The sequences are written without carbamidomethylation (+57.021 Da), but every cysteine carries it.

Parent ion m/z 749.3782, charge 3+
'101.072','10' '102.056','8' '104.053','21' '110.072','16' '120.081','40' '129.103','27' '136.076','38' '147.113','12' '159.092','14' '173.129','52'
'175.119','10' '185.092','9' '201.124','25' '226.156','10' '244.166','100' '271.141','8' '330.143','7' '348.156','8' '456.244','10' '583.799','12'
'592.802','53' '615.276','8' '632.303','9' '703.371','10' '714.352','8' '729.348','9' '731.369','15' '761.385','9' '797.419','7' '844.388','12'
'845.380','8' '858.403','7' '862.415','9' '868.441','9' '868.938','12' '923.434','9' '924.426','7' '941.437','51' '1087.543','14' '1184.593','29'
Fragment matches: 147.11 -> y1, 244.17 -> y2, 456.24 -> y4, 761.39 -> y7, 1087.54 -> y10, 1184.59 -> y11, 592.80 -> y11++, 201.12 -> b2, 129.10 -> y1-H2O, 226.16 -> y2-H2O, 583.80 -> y11-H2O++, 173.13 -> a2, 185.09 -> internal PS, 271.14 -> internal NGV, 330.14 -> internal PSY-H2O, 348.16 -> internal PSY, 632.30 -> internal PSYLNG, 101.07 -> immonium Q, 104.05 -> immonium M, 120.08 -> immonium F, 136.08 -> immonium Y
Ranking:
1) SLPSYLNGVMPPTQSFAPDPK, fairly confident, 90%
Modified residues: none; Elemental formula: C102H156N24O31S; Monoisotopic mass: 2245.1089 Da; Precursor mass error: +1.7 ppm; Matched intensity: 69%; Protein match: ERBB receptor feedback inhibitor 1 (ERRFI1, Q9UJM3); Location: 337-357; Species: Homo sapiens; Order not fixed by the main ion series: S1-L2, P3-M10, P12-Q14, S15-A17, P18-D19

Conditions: The sample was obtained from Homo sapiens. Sample details: strain: HEK293T; medium: DMEM with 10% fetal calf serum and 2 mM glutamine; method: Q Exactive, HCD, label-free. Digest: trypsin. Spectra were acquired by HCD fragmentation.